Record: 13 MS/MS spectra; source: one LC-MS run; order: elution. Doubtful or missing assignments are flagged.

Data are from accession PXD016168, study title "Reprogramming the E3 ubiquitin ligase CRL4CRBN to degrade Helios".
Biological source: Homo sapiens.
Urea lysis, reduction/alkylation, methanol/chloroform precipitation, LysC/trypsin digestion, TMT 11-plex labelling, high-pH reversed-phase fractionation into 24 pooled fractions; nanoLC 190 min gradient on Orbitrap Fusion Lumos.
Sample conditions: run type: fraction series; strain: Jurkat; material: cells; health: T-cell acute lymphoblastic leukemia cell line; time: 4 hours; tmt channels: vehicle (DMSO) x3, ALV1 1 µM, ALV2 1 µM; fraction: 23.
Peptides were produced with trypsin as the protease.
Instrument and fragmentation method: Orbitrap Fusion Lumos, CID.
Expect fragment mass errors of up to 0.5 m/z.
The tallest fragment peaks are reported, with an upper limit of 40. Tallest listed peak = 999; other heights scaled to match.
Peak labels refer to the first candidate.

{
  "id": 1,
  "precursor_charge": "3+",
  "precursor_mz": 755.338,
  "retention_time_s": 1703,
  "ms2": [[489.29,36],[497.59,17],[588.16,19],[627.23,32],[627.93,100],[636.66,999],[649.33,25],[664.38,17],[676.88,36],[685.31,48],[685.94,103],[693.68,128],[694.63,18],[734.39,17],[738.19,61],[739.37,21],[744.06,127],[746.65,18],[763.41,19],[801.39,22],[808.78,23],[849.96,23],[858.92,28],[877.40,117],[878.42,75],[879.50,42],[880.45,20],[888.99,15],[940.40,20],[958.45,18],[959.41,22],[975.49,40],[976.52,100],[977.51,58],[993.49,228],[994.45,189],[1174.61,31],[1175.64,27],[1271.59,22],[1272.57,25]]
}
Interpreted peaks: y4 at 489.29, y5 +C(+57.02) at 649.33, y6 +N at 763.41, y7 +N at 877.40, y8 +V at 976.52, y10 +PT at 1174.61, y11 +P at 1271.59, y11 2+ at 636.66, y12 2+ +N at 693.68, b6 at 664.38, b9 +SQN at 993.49, y8-NH3 at 959.41, b9-H2O at 975.49, y7 iso1 at 878.42, y8 iso1 at 977.51, y10 iso1 at 1175.64
Candidate: QSGLYDSQNPPTVNNC(+57.02)AQDR (confidence 0.99)
Modifications: carbamidomethylation on C16
Molecular formula: C91H142N30O36S
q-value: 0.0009
From protein: Formin-binding protein 1 (FNBP1, Q96RU3)
Measured neutral mass: 2262.992 Da

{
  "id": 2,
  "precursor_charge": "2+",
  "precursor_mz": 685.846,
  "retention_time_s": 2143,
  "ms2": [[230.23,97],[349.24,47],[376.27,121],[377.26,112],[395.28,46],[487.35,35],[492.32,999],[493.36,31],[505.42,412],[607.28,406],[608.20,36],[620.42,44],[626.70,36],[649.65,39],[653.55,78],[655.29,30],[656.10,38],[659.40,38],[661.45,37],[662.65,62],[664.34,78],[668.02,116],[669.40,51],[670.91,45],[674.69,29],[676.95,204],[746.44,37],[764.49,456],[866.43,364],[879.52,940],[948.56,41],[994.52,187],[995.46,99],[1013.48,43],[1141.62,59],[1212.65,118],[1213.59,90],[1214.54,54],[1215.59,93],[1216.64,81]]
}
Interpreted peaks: y1 +K(+229.16) at 376.27, y2 +E at 505.42, y3 +D at 620.42, y5 +GS at 764.49, y6 +D at 879.52, y7 +N(+0.98) at 994.52, b1 +(+229.16)-F at 377.26, b2 +N(+0.98) at 492.32, b3 +D at 607.28, b4 +G at 664.34, b6 +SD at 866.43, y2-H2O at 487.35, y5-H2O at 746.44, a1 at 349.24, p-H2O 2+ at 676.95, b2 iso1 at 493.36, b3 iso1 at 608.20
Candidate: (+229.16)-FN(+0.98)DGSDEK(+229.16) (confidence 0.99)
Modifications: a TMT 6/10/11-plex tag on the N-terminus, deamidation on N2 and a TMT 6/10/11-plex tag on K8
Molecular formula: C53[13C]8H93N11[15N]2O22
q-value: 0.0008
From protein: ATP synthase F(1) complex subunit alpha, mitochondrial (ATP5F1A, P25705)
Measured neutral mass: 1369.677 Da

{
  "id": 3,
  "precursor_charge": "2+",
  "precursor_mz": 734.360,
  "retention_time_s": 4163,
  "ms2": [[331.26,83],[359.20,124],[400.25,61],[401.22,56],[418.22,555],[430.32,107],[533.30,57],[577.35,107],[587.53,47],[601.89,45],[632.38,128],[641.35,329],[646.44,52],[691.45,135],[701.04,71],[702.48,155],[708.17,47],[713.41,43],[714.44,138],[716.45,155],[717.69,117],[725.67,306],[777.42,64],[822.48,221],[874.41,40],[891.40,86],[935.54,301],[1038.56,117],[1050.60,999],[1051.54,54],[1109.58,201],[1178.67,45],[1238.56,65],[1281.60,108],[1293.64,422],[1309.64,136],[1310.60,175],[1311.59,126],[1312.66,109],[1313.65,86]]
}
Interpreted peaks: y3 +QN(+0.98)R at 418.22, y4 +D at 533.30, y5 +I at 646.44, y6 +M at 777.42, y7 +N at 891.40, y8 +F at 1038.56, y9 +A at 1109.58, b1 +(+229.16)-E at 359.20, b2 +A at 430.32, b3 +F at 577.35, b4 +N at 691.45, b5 +M at 822.48, b6 +I at 935.54, b7 +D at 1050.60, b8 +Q at 1178.67, b9 +N(+0.98) at 1293.64, y3-H2O at 400.25, y7-NH3 at 874.41, a1 at 331.26, p-H2O 2+ at 725.67, b7 iso1 at 1051.54
Candidate: (+229.16)-EAFNMIDQN(+0.98)R (confidence 0.95)
Modifications: a TMT 6/10/11-plex tag on the N-terminus and deamidation on N9
Molecular formula: C59[13C]4H99N16[15N]O21S
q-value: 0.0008
Measured neutral mass: 1466.705 Da

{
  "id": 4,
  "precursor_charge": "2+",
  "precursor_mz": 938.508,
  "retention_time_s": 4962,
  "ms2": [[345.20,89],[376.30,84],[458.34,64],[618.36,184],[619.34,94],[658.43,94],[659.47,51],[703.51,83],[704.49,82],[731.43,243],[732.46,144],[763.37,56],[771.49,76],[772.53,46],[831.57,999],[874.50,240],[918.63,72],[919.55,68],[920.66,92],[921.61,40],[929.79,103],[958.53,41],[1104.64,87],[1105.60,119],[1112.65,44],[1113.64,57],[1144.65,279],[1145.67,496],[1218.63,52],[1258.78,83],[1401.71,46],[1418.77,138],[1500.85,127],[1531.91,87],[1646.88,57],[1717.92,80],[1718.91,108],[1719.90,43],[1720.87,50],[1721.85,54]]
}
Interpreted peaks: y1 +K(+229.16) at 376.30, y5 at 831.57, y6 +S at 918.63, y8 +PE at 1144.65, b1 +(+229.16)-D at 345.20, b3 +IC(+57.02) at 618.36, b4 +L at 731.43, a4 at 703.51, p-NH3 2+ at 929.79, b3 iso1 at 619.34, b4 iso1 at 732.46
Candidate: (+229.16)-DIC(+57.02)LPESNNQVK(+229.16) as its M+1 isotope (confidence 0.35); or (+229.16)-DIC(+57.02)LPESNN(+0.98)QVK(+229.16) (confidence 0.25); or (+229.16)-DIC(+57.02)LPESN(+0.98)NQVK(+229.16) (confidence 0.20); or (+229.16)-DIC(+57.02)LPESNNQ(+0.98)VK(+229.16) (confidence 0.15)
From protein: Protein-lysine N-methyltransferase SMYD4 (SMYD4, Q8IYR2)
Measured neutral mass: 1875.001 Da (M+1 peak)

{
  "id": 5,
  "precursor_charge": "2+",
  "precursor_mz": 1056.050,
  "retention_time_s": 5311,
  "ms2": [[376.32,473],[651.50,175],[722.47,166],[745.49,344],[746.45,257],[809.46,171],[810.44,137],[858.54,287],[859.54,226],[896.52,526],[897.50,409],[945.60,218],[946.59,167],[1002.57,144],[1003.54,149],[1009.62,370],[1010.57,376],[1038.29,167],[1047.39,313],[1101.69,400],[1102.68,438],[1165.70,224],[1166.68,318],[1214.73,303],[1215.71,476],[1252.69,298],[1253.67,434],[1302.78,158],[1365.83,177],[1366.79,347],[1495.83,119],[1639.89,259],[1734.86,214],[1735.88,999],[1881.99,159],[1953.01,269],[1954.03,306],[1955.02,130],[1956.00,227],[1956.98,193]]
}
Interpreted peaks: y1 +K(+229.16) at 376.32, y3 +C(+57.02)D at 651.50, y4 +A at 722.47, y5 +S at 809.46, y6 +S at 896.52, y7 +I at 1009.62, y9 +GV at 1165.70, y10 +S at 1252.69, y11 +L at 1365.83, b5 at 745.49, b6 +L at 858.54, b7 +S at 945.60, b8 +G at 1002.57, b9 +V at 1101.69, b10 +I at 1214.73, b15 at 1734.86, b7 iso1 at 946.59
Candidate: (+229.16)-NQGSELSGVISSAC(+57.02)DK(+229.16) as its M+1 isotope (confidence 0.98)
Modifications: a TMT 6/10/11-plex tag on the N-terminus, carbamidomethylation on C14 and a TMT 6/10/11-plex tag on K16
Molecular formula: C81[13C]8H150N22[15N]2O32S
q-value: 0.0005
From protein: Mitotic checkpoint serine/threonine-protein kinase BUB1 (BUB1, O43683)
Measured neutral mass: 2110.085 Da (M+1 peak)

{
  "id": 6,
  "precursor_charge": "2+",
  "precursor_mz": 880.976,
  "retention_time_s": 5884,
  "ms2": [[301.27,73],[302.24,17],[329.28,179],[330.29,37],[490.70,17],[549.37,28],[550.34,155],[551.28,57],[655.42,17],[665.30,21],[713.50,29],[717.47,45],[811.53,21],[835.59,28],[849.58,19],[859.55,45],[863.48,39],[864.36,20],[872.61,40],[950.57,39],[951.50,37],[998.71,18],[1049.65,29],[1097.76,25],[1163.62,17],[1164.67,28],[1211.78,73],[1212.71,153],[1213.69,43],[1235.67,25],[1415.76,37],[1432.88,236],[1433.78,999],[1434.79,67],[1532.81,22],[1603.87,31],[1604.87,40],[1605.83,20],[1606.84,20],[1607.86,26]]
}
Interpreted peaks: y4 at 549.37, y10 at 1163.62, y13 +PTA at 1432.88, b1 +(+229.16)-V at 329.28, b5 at 713.50, b8 +VSV at 998.71, b9 +V at 1097.76, b10 +D at 1212.71, y13-NH3 at 1415.76, a1 at 301.27, b10 iso1 at 1213.69
Candidate: (+229.16)-VPTAN(+0.98)VSVVDLTC(+57.02)R (confidence 0.50); or another sequence or form (confidence 0.50)
Measured neutral mass: 1759.937 Da

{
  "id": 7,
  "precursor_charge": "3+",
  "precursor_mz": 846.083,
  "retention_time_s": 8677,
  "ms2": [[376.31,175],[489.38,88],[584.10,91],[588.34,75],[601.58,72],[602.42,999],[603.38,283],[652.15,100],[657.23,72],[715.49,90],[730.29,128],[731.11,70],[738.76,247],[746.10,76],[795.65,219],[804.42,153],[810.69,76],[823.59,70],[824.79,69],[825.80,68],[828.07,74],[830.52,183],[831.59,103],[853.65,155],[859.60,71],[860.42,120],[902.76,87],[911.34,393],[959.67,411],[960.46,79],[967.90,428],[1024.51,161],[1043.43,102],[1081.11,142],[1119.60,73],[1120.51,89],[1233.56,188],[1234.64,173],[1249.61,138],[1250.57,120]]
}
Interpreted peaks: y1 +K(+229.16) at 376.31, y3 +PE at 602.42, y4 +L at 715.49, y5 +D at 830.52, y9 2+ at 652.15, b4 at 730.29, b5 +E at 859.60, b7 +ME at 1119.60, b11 2+ at 804.42, b13 2+ +VD at 911.34, b14 2+ +L at 967.90, b16 2+ +PE at 1081.11, b9-H2O 2+ at 657.23, b11-H2O 2+ at 795.65, b4 iso1 at 731.11, y5 iso1 at 831.59
Candidate: (+229.16)-EIEEEMEN(+0.98)PEM(+15.99)VDLPEK(+229.16) (confidence 0.85); or another sequence or form (confidence 0.15)
Modifications: a TMT 6/10/11-plex tag on the N-terminus, deamidation on N8, oxidation on M11 and a TMT 6/10/11-plex tag on K17
Molecular formula: C102[13C]8H176N20[15N]2O41S2
From protein: Metastasis-associated protein MTA1 (MTA1, Q13330)
Measured neutral mass: 2535.227 Da

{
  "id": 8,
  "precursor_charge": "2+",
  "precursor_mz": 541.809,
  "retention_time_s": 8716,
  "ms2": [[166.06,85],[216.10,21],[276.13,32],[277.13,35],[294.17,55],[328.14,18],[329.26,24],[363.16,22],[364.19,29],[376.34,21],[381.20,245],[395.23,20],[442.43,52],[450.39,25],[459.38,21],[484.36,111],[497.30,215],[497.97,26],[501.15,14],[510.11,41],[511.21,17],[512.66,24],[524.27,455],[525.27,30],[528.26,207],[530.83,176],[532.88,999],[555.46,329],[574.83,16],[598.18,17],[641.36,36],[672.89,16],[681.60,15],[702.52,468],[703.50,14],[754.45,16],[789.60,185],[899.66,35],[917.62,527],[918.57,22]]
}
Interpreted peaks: y1 +M(+15.99) at 166.06, y2 +Q at 294.17, y3 +S at 381.20, y4 +F at 528.26, y5 +I at 641.36, b1 +(+229.16)-V at 329.26, b2 +L at 442.43, b3 +I at 555.46, b4 +F at 702.52, b5 +S at 789.60, b6 +Q at 917.62, y2-H2O at 276.13, y2-NH3 at 277.13, y3-H2O at 363.16, y3-NH3 at 364.19, b6-H2O at 899.66, p-H2O 2+ at 532.88, b4 iso1 at 703.50, b6 iso1 at 918.57
Candidate: (+229.16)-VLIFSQM(+15.99) (confidence 0.70); or (+229.16)-VLLFSQM(+15.99) (confidence 0.30)
Measured neutral mass: 1081.603 Da

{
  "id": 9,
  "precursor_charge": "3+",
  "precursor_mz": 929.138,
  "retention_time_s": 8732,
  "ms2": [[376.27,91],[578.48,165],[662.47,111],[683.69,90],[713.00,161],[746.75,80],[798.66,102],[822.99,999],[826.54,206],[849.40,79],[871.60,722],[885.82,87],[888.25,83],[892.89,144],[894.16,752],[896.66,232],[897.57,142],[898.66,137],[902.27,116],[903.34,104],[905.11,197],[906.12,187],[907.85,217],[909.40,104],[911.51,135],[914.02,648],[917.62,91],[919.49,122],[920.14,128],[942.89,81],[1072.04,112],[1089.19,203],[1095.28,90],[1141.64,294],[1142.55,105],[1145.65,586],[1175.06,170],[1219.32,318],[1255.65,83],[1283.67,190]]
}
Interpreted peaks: y10 at 1141.64, y16 2+ at 894.16, b8 2+ at 578.48, b10 2+ +PA at 662.47, b11 2+ +T at 713.00, b13 2+ +GY at 822.99, b14 2+ +P at 871.60, b18 2+ at 1089.19, b19 2+ +I at 1145.65, b20 2+ +F at 1219.32, y10 iso1 at 1142.55
Candidate: (+229.16)-ENVPENSRPATGYPLPPQIFNES (confidence 0.90)
Modifications: a TMT 6/10/11-plex tag on the N-terminus
Molecular formula: C121[13C]4H190N31[15N]O40
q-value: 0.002
From protein: Adapter SH3BGRL (SH3BGRL, O75368)
Measured neutral mass: 2784.392 Da

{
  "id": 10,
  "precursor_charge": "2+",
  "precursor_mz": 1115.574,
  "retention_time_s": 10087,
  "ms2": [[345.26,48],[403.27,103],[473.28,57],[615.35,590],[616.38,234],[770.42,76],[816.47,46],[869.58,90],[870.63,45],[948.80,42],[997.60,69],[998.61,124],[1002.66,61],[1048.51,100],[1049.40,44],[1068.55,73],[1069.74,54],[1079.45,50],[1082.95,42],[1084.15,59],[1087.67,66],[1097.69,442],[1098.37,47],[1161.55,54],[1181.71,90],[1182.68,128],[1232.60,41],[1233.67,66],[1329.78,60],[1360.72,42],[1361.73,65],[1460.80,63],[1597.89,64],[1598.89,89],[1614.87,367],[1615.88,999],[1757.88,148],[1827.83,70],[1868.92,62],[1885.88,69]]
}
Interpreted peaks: y3 +EVR at 403.27, y5 +PD at 615.35, y9 at 1048.51, y10 +I at 1161.55, y11 +A at 1232.60, y12 +Q(+0.98) at 1361.73, y13 +V at 1460.80, y16 +PSL at 1757.88, y17 +Q at 1885.88, b1 +(+229.16)-D at 345.26, b2 +Q at 473.28, b5 +PSL at 770.42, b6 +V at 869.58, b7 +Q(+0.98) at 998.61, b9 +AI at 1182.68, b10 +F at 1329.78, b13 +NGD at 1615.88, b15 +PD at 1827.83, y17-NH3 at 1868.92, b13-H2O at 1597.89, b13-NH3 at 1598.89, y5 iso1 at 616.38, b6 iso1 at 870.63, y9 iso1 at 1049.40
Candidate: (+229.16)-DQPSLVQ(+0.98)AIFNGDPDEVR (confidence 0.90)
Modifications: a TMT 6/10/11-plex tag on the N-terminus and deamidation on Q7
Molecular formula: C94[13C]4H153N24[15N]O34
From protein: Serine/threonine-protein phosphatase 6 regulatory ankyrin repeat subunit A (ANKRD28, O15084)
Measured neutral mass: 2229.133 Da

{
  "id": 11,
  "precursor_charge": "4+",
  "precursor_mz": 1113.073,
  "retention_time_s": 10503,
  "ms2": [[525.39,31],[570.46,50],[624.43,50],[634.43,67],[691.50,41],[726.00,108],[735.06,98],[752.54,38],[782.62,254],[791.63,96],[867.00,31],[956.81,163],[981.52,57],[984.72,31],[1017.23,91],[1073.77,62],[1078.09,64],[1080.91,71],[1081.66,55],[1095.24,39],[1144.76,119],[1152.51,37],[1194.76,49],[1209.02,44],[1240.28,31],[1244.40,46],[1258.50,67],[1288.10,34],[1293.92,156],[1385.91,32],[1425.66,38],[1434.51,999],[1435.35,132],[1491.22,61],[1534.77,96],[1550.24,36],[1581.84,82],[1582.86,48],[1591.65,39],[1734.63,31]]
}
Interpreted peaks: y7 at 984.72, y18 2+ at 1073.77, y20 2+ +AA at 1144.76, y22 2+ +QV at 1258.50, y23 2+ +A at 1293.92, y25 2+ +AL at 1385.91, y26 2+ +P at 1434.51, y26 3+ at 956.81, y28 2+ +SI at 1534.77, y29 2+ +N at 1591.65, y32 2+ +TGQ at 1734.63, b3 +(+229.16)-SAH at 525.39, b4 +V at 624.43, b5 +Q at 752.54, b7 +TQ at 981.52, b9 2+ +TG at 570.46, b10 2+ +Q at 634.43, b11 2+ +N at 691.50, b12 2+ +S at 735.06, b13 +I at 1581.84, b13 2+ at 791.63, b22 2+ at 1209.02, b23 2+ +A at 1244.40, b12-H2O 2+ at 726.00, b13-H2O 2+ at 782.62, b13 iso1 at 1582.86
Candidate: (+229.16)-SAHVQTQTGQNSIPALAQVAAIAETDESAESEGVIDSHK(+229.16) as its M+1 isotope (confidence 0.80); or (+229.16)-SAHVQTQTGQNSIPALAQ(+0.98)VAAIAETDESAESEGVIDSHK(+229.16) (confidence 0.05)
Measured neutral mass: 4448.263 Da (M+1 peak)

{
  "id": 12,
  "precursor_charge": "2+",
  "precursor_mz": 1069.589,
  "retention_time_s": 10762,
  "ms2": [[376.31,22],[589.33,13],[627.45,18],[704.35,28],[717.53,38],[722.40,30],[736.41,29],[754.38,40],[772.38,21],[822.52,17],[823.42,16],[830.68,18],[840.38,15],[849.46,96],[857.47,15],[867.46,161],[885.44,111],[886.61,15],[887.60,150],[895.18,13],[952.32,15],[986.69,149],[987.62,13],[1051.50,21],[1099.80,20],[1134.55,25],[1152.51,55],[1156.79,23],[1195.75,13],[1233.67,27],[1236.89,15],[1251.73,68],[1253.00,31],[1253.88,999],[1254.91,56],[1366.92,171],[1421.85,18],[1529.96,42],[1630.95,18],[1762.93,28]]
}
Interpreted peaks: y1 +K(+229.16) at 376.31, y4 +NNI at 717.53, y5 +L at 830.68, y6 +G at 887.60, y7 +V at 986.69, y8 +I at 1099.80, y9 +G at 1156.79, y10 +P at 1253.88, y11 +L at 1366.92, y12 +Y at 1529.96, b7 at 772.38, b8 +L at 885.44, b11 +PGI at 1152.51, b12 +V at 1251.73, b14 +GL at 1421.85, b17 +NNI at 1762.93, b7-H2O at 754.38, b8-H2O at 867.46, b11-H2O at 1134.55, b12-H2O at 1233.67, b8 iso1 at 886.61, y7 iso1 at 987.62, y10 iso1 at 1254.91
Candidate: AYDGTTYLPGIVGLNNIK(+229.16) (confidence 0.99)
Modifications: a TMT 6/10/11-plex tag on K18
Molecular formula: C95[13C]4H157N22[15N]O29
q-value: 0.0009
From protein: Ubiquitin carboxyl-terminal hydrolase 39 (USP39, Q53GS9)
Measured neutral mass: 2137.163 Da

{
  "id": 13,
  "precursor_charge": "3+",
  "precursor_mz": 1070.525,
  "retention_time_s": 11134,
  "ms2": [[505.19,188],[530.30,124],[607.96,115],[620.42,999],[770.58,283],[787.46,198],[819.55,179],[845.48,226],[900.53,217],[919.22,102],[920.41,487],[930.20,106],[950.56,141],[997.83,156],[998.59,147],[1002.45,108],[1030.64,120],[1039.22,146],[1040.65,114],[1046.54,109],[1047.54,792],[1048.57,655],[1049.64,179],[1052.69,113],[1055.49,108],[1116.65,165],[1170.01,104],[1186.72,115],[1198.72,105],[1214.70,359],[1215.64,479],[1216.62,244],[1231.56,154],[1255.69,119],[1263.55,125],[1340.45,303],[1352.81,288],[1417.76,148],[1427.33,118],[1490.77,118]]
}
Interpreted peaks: y3 +DEK(+229.16) at 620.42, y6 +AGA at 819.55, y7 +M at 950.56, y8 +P at 1047.54, y16 2+ at 997.83, y19 3+ +TN(+0.98)V at 770.58, y22 2+ +PWS at 1340.45, b2 +(+229.16)-WN at 530.30, b5 +PWS at 900.53, b7 +TN(+0.98) at 1116.65, b8 +V at 1215.64, b19 2+ at 1231.56, b22 2+ +GAD at 1352.81, y8-NH3 at 1030.64, b18-H2O 2+ at 1186.72, y20 2+ or b8-NH3 at 1198.72, y8 iso1 at 1048.57, b8 iso1 at 1216.62
Candidate: (+229.16)-WNPWSTN(+0.98)VPYATFTEHPMAGADEK(+229.16) as its M+1 isotope (confidence 0.75); or (+229.16)-WNPWSTNVPYATFTEHPMAGADEK(+229.16) as its M+2 isotope (confidence 0.10); or another sequence or form (confidence 0.15)
From protein: Tumor protein p63-regulated gene 1-like protein (TPRG1L, Q5T0D9)
Measured neutral mass: 3208.553 Da (M+1 peak)